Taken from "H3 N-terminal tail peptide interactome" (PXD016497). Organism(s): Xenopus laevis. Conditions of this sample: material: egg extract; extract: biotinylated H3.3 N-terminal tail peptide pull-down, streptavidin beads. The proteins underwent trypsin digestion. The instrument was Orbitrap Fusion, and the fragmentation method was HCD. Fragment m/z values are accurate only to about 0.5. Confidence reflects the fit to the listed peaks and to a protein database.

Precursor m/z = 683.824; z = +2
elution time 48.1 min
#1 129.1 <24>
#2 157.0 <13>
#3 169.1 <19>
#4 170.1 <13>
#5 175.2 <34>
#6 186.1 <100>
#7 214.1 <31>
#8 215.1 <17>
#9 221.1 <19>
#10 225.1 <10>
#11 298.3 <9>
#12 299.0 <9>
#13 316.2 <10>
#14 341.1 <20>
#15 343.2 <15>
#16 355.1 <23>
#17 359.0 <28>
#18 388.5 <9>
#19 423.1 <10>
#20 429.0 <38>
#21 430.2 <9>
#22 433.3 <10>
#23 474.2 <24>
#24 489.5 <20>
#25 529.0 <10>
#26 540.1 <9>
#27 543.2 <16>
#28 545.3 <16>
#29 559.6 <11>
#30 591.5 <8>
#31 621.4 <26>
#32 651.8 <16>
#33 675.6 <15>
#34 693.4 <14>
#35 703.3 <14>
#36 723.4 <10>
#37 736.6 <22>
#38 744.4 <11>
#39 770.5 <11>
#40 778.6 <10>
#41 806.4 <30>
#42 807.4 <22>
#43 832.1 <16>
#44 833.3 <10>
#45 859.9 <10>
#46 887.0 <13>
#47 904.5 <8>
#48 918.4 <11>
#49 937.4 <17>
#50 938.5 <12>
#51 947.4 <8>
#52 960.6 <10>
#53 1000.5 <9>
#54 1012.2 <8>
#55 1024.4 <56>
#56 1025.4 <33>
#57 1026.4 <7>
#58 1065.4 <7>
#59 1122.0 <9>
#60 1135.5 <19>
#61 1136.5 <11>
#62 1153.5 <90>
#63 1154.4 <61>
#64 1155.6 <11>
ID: NVESMNFAGIER
Estimated probability: 0.99
Modifications: none
Monoisotopic mass: 1365.6347 Da
Explained intensity: 46%
Bond coverage: 7 of 11
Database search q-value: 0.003
Neutral mass: 1365.633 Da
Fragment matches: y1 at 175.2; y4 at 474.2; y5 at 545.3; y7 at 806.4; y8 at 937.4; y9 at 1024.4; y10 at 1153.5; b2 at 214.1; b3 at 343.2; b4 at 430.2; y1-H2O at 157.0; b5-H2O at 543.2; a2 at 186.1; y8 isotope at 938.5; y9 isotope at 1025.4; y10 isotope at 1154.4